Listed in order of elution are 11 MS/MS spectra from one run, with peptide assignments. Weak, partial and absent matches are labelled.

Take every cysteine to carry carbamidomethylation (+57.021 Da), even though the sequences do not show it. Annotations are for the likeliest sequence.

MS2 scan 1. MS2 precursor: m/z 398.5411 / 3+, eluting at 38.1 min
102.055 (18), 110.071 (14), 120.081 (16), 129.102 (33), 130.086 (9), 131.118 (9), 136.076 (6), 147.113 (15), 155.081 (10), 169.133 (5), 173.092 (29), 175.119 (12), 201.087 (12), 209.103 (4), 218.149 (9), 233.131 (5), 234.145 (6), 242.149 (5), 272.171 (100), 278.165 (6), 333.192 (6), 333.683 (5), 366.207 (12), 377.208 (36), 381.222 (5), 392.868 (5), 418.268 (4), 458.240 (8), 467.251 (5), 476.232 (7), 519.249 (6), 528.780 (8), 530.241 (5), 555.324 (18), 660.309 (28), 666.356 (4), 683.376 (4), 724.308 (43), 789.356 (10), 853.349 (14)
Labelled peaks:
377.208 → prec-CH4SO 3+
129.102 → y1-H2O
102.055 → E immonium
147.113 → y1
218.149 → y2
130.086 → y1-NH3
458.240 → y8-H2O 2+
476.232 → y4
392.868 → prec-NH3 3+
233.131 → a2
467.251 → y8 2+
Best hit: M[+15.9949]IESLKEEAK
How sure: high, 90%
Alternatives: none found
Calculated mass: 1192.6009 Da; Source protein: Ribonuclease Y (rny, A0A139KXS6)

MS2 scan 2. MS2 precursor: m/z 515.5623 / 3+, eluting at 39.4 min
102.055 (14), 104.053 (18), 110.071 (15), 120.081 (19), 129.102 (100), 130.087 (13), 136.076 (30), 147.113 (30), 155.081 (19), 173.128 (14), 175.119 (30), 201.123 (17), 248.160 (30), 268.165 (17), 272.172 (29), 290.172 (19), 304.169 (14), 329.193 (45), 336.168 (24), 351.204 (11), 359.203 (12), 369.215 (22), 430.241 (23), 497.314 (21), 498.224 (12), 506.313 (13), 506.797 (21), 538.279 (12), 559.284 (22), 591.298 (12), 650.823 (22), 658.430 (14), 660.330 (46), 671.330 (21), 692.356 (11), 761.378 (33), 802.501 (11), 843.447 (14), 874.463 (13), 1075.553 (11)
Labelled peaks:
129.102 → y1-H2O
147.113 → y1
104.053 → M immonium
102.055 → E immonium
130.087 → y1-NH3
591.298 → y5
Best hit: MTESETM[+15.9949]KWNSGK
How sure: low, 45%
Alternatives: M[+15.9949]TESETMKWNSGK (very low, 10%); something else (low, 45%)
Likely interfering peptide: VGRNPM[+15.9949]ITTEAPSR, charge 3, m/z 515.60; its peaks: y1 175.119, y3 359.203, y4 430.241, y5 559.284, y6 660.330, b6 671.330, y7 761.378, y8 874.463

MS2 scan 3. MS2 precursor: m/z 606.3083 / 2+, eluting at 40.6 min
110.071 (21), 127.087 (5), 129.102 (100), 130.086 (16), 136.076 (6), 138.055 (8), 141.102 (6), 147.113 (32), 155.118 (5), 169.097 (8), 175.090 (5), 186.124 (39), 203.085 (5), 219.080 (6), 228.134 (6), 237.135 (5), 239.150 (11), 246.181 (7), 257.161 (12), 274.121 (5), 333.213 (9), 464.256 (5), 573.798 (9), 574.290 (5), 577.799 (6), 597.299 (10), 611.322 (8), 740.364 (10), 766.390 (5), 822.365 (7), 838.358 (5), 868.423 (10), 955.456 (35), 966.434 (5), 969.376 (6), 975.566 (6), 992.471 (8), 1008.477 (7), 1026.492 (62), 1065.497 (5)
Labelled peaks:
129.102 → y1-H2O
1026.492 → y9
186.124 → b2
955.456 → y8
147.113 → y1
130.086 → y1-NH3
257.161 → b3
239.150 → b3-H2O
740.364 → y6
597.299 → prec-H2O 2+
868.423 → y7
333.213 → y3
169.097 → b2-NH3
611.322 → y5
1008.477 → y9-H2O
246.181 → y2
577.799 → y10 2+
219.080 → int(MS)
464.256 → y4
966.434 → b9
1065.497 → b10
Best hit: GKASQEFMSVK
How sure: very high, 99%
Alternatives: none found
Calculated mass: 1210.6016 Da; Source protein: Na(+)-translocating NADH-quinone reductase subunit A (nqrA, A0A139L7E0)

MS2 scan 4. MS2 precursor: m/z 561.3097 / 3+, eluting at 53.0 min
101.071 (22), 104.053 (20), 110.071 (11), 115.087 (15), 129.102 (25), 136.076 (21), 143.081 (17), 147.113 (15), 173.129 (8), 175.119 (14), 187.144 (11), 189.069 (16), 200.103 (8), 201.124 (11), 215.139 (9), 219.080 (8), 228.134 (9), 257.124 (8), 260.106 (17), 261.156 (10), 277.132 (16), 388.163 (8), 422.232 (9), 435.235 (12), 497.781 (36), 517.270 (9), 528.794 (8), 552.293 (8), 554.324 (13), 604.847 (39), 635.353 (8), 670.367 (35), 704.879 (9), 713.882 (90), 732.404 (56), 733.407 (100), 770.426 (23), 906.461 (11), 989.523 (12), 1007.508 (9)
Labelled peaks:
713.882 → y13 2+
604.847 → y11 2+
497.781 → y9 2+
670.367 → y12 2+
770.426 → y14 2+
104.053 → M immonium
143.081 → b2
115.087 → a2
175.119 → y1
554.324 → y10 2+
201.124 → int(LS)
187.144 → int(TI-CO)
110.071 → H immonium
704.879 → y13-H2O 2+
215.139 → int(TI)
219.080 → int(SM)
173.129 → int(LS-CO)
Best hit: AALSMTIPTGTGIHRR
How sure: high, 90%
Alternatives: none found
Calculated mass: 1680.9094 Da
Likely interfering peptide: MGAQPSLPYR, charge 2, m/z 560.28; its peaks: b2 189.069, b3 260.106, b4 388.163, y3 435.235, y5 635.353, y6 732.404

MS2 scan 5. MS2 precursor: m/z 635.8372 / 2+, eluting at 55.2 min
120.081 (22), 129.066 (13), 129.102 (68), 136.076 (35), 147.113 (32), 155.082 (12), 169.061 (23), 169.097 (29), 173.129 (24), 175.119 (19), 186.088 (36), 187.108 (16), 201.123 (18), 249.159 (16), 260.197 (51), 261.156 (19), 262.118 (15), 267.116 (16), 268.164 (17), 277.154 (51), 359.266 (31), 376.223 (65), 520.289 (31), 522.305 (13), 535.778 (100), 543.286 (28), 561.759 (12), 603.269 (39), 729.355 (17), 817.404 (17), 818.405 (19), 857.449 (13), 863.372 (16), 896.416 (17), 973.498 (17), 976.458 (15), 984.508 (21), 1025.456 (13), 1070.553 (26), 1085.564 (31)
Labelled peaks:
535.778 → y10 2+
1070.553 → y10
173.129 → a2
175.119 → y1
201.123 → b2
817.404 → y7
973.498 → y9
Best hit: TVPGVEEGVVER
How sure: high, 90%
Alternatives: none found
Calculated mass: 1269.6565 Da

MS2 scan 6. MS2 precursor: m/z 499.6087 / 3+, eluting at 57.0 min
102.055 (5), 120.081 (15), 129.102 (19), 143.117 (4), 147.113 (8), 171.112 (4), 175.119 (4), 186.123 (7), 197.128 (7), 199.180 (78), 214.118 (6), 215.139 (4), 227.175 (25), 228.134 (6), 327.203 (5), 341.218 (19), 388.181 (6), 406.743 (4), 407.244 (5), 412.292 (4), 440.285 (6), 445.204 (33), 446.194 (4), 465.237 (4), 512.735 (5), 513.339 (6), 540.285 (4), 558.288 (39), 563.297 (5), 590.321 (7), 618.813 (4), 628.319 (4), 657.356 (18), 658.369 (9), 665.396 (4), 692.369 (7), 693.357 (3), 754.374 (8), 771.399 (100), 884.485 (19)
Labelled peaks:
129.102 → y1-H2O
120.081 → F immonium
147.113 → y1
590.321 → y10 2+
692.369 → y12 2+
102.055 → E immonium
171.112 → b2
143.117 → a2
665.396 → y5
Best hit: LGFTAENVYKQVK
How sure: high, 90%
Alternatives: none found
Calculated mass: 1495.8035 Da

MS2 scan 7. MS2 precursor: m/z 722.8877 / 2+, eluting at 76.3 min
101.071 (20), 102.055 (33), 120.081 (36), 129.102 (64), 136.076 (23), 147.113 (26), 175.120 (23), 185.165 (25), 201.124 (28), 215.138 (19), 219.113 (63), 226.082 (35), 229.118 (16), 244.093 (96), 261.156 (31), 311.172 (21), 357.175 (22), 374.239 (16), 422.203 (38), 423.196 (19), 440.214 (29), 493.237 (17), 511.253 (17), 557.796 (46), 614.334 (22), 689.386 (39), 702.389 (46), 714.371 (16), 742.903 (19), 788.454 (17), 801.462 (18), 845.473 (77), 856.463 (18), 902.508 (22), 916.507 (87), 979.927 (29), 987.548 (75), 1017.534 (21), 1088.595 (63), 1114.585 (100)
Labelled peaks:
244.093 → b2
916.507 → y9
845.473 → y8
987.548 → y10
129.102 → y1-H2O
1088.595 → y11
689.386 → y6
226.082 → b2-H2O
102.055 → a1
261.156 → y2
440.214 → b4-H2O
201.124 → int(DL-CO)
147.113 → y1
357.175 → b3
215.138 → int(LT)
788.454 → y7
511.253 → b5-H2O
374.239 → y3
229.118 → int(DL)
714.371 → prec-NH3 2+
Best hit: ENLTAAGVSDLLNK
How sure: very high, 99%
Alternatives: none found
Calculated mass: 1443.7569 Da; Source protein: Acetate kinase (ackA, A0A4Q5H830)

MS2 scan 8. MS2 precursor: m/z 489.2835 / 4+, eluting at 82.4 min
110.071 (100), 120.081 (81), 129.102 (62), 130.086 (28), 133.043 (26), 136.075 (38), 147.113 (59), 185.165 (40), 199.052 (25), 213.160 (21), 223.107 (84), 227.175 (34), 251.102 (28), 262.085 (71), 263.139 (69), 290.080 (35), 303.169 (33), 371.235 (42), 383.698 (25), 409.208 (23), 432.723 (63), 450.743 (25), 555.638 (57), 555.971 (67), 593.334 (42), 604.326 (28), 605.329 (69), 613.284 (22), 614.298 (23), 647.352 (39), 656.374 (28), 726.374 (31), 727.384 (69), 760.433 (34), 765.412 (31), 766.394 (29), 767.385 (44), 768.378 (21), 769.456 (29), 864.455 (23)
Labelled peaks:
110.071 → H immonium
129.102 → a2
147.113 → y1
593.334 → y11 2+
647.352 → y5
136.075 → Y immonium
760.433 → y6
769.456 → b7
656.374 → b6
130.086 → y1-NH3
Best hit: VGIRETLPSAGIISYLHK
How sure: high, 90%
Alternatives: none found
Calculated mass: 1953.1047 Da

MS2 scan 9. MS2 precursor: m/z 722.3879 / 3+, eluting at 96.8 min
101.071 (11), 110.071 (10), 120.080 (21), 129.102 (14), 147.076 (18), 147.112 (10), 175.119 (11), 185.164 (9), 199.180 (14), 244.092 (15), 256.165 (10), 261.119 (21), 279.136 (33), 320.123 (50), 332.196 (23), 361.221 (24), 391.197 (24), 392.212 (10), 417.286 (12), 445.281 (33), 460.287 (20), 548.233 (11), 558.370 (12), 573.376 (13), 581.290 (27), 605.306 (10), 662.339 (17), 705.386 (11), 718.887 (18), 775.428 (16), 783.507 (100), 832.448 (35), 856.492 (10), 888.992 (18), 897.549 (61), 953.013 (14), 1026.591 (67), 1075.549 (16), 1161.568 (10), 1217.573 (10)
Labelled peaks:
1026.591 → b10
832.448 → b15 2+
261.119 → y2
888.992 → b16 2+
718.887 → b13 2+
147.076 → y1
662.339 → b12 2+
775.428 → b14 2+
244.092 → y2-NH3
953.013 → b17 2+
101.071 → Q immonium
256.165 → int(AAL)
110.071 → H immonium
856.492 → b8
Best hit: LRTETAALVACHILNLQNQ
How sure: very high, 99%
Alternatives: none found
Calculated mass: 2164.1423 Da

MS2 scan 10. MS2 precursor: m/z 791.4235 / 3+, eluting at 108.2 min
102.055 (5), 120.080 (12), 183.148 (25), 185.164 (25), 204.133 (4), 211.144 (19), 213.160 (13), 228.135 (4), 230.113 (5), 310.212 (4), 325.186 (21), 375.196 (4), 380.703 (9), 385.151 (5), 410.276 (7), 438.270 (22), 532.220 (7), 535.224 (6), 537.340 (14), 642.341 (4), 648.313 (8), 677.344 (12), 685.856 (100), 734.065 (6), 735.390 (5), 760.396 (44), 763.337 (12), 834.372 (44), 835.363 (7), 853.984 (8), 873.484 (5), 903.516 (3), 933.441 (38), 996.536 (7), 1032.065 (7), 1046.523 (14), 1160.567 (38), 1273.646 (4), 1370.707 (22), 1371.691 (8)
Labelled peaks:
760.396 → y8
185.164 → a2
213.160 → b2
120.080 → F immonium
380.703 → y8 2+
873.484 → y9
102.055 → E immonium
642.341 → b6
204.133 → y2
Best hit: VIDTVNPIVEGGTGFIPGPFGTGK
How sure: low, 60%
Alternatives: something else (low, 40%)
Likely interfering peptide: LVPINLVADICGNGK, charge 2, m/z 791.94; its peaks: b3 310.212, y4 375.196, y5 535.224, b5 537.340, y6 648.313, y7 763.337, y8 834.372, y9 933.441, y10 1046.523, y11 1160.567, y12 1273.646, y13 1370.707

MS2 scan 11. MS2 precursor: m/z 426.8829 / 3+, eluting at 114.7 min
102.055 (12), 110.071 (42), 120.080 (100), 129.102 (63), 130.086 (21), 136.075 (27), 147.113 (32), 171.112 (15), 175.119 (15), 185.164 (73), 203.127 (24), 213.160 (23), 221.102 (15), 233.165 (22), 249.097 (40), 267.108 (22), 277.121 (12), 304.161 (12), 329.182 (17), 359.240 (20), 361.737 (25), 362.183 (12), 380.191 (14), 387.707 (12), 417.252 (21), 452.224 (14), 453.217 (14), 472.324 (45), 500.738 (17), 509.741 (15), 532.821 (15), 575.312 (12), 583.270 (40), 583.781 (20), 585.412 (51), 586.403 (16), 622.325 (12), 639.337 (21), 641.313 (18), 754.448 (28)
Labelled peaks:
120.080 → F immonium
583.270 → y10 2+
233.165 → a2
329.182 → int(KAE)
500.738 → y9-H2O 2+
509.741 → y9 2+
175.119 → y1
102.055 → E immonium
304.161 → y2
387.707 → y7 2+
Best hit: IFEDAAKAEER
How sure: very high, 99%
Alternatives: none found
Calculated mass: 1277.6252 Da

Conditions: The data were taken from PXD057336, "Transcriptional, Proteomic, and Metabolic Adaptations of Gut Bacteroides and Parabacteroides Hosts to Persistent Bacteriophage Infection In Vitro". Protease used: trypsin. How were the spectra acquired? On Orbitrap Exploris 480, using HCD.